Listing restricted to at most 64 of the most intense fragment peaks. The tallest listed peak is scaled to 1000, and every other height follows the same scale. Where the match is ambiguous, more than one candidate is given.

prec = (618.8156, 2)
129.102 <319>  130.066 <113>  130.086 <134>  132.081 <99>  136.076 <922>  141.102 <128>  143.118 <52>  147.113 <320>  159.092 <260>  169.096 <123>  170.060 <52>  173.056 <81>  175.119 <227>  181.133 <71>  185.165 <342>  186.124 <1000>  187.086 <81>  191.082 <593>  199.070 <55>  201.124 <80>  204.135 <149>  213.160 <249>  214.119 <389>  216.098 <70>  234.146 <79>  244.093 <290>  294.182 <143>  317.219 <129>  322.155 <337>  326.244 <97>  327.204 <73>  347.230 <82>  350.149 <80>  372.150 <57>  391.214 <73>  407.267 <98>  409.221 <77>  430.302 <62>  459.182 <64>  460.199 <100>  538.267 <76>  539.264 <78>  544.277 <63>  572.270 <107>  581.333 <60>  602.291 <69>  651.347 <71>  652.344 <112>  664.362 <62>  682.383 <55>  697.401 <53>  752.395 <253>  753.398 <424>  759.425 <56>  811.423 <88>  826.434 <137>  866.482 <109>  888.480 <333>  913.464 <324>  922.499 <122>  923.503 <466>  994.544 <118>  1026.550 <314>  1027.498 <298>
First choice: GDAAGITIEAYR
Estimated confidence: 99%
Calculated monoisotopic mass: 1235.6146 Da
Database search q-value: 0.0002
From protein: Uncharacterized protein (A0A8R2R7P3)
Protein's organism: Bombyx mori
Observed mass: 1235.617 Da
Order not fixed by the main ion series: G1-D2, A10-Y11
Peaks accounted for:
y1+ 175.119
y3+ 409.221
y4+ 538.267
y5+ 651.347
y6+ 752.395
y8+ 922.499
b2+ 173.056
b3+ 244.093
b5+ 372.150
a3+ 216.098
immonium Y 136.076

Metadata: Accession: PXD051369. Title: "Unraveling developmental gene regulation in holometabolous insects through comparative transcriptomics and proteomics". This one is from Bombyx mori. Recorded for this sample: material: whole animal; time: egg, freshly laid (white); stage: egg. Enzyme: trypsin. The peptide ions were fragmented by HCD; the mass spectrometer was Orbitrap Exploris 480.